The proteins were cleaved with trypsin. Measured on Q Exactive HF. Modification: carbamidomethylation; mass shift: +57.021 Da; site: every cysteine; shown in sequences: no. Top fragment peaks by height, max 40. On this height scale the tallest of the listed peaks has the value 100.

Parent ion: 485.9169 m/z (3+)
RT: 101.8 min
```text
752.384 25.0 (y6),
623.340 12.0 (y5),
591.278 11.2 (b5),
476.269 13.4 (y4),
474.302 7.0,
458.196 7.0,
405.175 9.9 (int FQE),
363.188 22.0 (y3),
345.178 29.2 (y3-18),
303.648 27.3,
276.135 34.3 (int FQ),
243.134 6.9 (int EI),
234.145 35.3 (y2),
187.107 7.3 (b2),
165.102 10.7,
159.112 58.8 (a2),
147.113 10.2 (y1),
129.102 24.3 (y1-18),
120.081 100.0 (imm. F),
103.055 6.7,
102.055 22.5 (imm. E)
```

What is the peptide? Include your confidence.
* SVFQEIEFLESK (0.99)

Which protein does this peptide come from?
Energy-coupling factor transporter ATP-binding protein EcfA2 (ecfA2, Q8DRS0), residues 231 to 242.

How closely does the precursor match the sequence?
With a calculated m/z of 485.9170, the error comes to -0.3 ppm.

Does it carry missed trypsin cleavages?
No missed cleavages.